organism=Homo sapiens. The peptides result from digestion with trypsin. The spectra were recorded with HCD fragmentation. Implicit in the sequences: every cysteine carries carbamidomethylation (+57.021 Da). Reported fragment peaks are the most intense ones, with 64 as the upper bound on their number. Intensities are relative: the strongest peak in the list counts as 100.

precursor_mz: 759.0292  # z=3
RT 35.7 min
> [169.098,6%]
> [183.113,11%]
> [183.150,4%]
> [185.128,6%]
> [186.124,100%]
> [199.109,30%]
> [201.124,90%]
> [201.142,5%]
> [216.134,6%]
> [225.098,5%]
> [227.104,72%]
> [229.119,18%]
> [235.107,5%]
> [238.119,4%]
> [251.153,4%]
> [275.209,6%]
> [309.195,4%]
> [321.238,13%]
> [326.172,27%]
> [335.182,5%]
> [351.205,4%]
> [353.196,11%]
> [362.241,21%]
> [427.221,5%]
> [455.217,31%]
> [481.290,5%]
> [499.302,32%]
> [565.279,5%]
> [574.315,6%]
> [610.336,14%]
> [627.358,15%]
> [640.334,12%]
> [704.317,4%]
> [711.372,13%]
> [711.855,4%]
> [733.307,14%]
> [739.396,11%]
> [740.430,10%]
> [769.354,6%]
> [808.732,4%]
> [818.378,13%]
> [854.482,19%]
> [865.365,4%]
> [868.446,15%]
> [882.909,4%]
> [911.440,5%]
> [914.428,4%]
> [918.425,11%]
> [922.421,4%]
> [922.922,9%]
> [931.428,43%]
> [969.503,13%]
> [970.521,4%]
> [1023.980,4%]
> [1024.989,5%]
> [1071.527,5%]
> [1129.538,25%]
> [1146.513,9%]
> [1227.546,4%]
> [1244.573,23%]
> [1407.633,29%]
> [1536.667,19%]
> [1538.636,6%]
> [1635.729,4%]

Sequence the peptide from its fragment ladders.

Precursor neutral mass is 2274.066 Da (m/z 759.0292, charge state 3+).

y ions in order from the C-terminus, measured from water plus a proton (19.018):
y2 275.209: +256.191 = maybe K + K
y3 362.241: +87.032 = S
y4 499.302: +137.061 = H
y5 627.358: +128.056 = Q
y6 740.430: +113.072 = L/I
y7 854.482: +114.052 = N
y8 969.503: +115.021 = D
y9 1129.538: +160.035 = C(+57.02)
y10 1244.573: +115.035 = D
y11 1407.633: +163.060 = Y
y12 1536.667: +129.034 = E
y13 1635.729: +99.062 = V
Going from the last y ion to the whole peptide (MH+): 639.34 = a stretch of undetermined residues

b series | from N-terminus | start H+ (1.007):
b2 229.119: +228.112 = a gap consistent with D + L/I, or E + V, or M + P
b? 640.334: +411.215 = a stretch of undetermined residues
b? 739.396: +99.062 = V
b? 868.446: +129.050 = E

That gives <gap 228.112><gap 411.215>VEYDCDNLQHS<gap 256.191>; these steps do not settle the rest. L is written for L/I.

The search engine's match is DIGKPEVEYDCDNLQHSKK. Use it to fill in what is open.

228.112 Da is DI, whose residues add up to 228.111.
411.215 Da is GKPE, whose residues add up to 411.212.
256.191 Da is KK, whose residues add up to 256.190.
Calculated mass 2274.059 Da; observed 2274.066 Da.

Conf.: 0.99
Peaks accounted for: {"internal GK": 186.124, "b4-NH3^2": 199.109, "a2": 201.124, "internal SK": 216.134, "internal HS": 225.098, "internal PE": 227.104, "b2": 229.119, "y2": 275.209, "internal PEV": 326.172, "internal HSK-H2O": 335.182, "internal HSK": 353.196, "y3": 362.241, "internal PEVE": 455.217, "y4-H2O": 481.290, "y4": 499.302, "y9^2": 565.279, "y5-NH3": 610.336, "y5": 627.358, "b6": 640.334, "y11^2": 704.317, "internal PEVEYD": 733.307, "b7": 739.396, "y6": 740.430, "y13^2": 818.378, "y7": 854.482, "b8": 868.446, "y14^2": 882.909, "y15-H2O^2": 922.421, "y15-NH3^2": 922.922, "y15^2": 931.428, "y8": 969.503, "y17^2": 1023.980, "y18-H2O^2": 1071.527, "y9": 1129.538, "b10": 1146.513, "y10-NH3": 1227.546, "y10": 1244.573, "y11": 1407.633, "y12": 1536.667, "y13": 1635.729}